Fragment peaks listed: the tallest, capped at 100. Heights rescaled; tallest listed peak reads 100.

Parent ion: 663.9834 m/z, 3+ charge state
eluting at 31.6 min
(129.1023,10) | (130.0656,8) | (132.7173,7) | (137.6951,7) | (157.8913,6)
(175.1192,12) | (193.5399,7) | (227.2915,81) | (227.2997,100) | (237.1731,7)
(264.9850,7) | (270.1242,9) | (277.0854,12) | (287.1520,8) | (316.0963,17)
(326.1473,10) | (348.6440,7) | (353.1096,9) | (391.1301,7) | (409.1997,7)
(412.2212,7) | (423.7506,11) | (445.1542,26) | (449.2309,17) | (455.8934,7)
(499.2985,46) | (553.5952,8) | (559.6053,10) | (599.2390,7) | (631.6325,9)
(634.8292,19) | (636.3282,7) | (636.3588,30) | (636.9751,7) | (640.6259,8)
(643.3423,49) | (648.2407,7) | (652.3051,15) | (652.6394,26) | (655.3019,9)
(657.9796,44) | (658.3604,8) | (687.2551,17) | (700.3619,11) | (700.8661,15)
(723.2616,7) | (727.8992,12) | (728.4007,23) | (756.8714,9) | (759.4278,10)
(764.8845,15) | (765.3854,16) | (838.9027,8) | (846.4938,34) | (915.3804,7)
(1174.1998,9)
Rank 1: QWM[+15.9949]ENPNNNPIHPNLR [90%]
Modifications: oxidation on M3
Theoretical neutral mass: 1988.9275 Da
Mass error: +0.4 ppm
Intensity explained: 41%
Cleavages seen: 7 of 15
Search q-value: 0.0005
Protein match: Aminopeptidase N (ANPEP, P15144)
Organism: Homo sapiens
Fragment matches: y1 (175.1192), y4 (499.2985), y5 (636.3588), y7 (846.4938), y7++ (423.7506), y11++ (643.3423), y12++ (700.3619), y13++ (764.8845), y11-NH3++ (634.8292), b3-NH3 (445.1542), b5-H2O (687.2551), a2 (287.1520), parent-H2O+++ (657.9796), int NPN (326.1473), int M[+15.9949]EN (391.1301), y12++ iso1 (700.8661), y13++ iso1 (765.3854)

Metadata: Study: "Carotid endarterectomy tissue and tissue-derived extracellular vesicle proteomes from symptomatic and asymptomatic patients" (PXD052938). Organism(s): Homo sapiens. Carotid endarterectomy specimens from symptomatic and asymptomatic patients were dissected into the maximally diseased plaque zone and adjacent marginal zones. Extracellular vesicles were isolated from each region and profiled by label-free proteomics alongside a subset of intact tissues. The aim is to see how the plaque vesicle proteome differs by symptom status and tissue region. Digestion of the proteins employed trypsin. The instrument in this experiment was Orbitrap Exploris 480; ions were fragmented by HCD.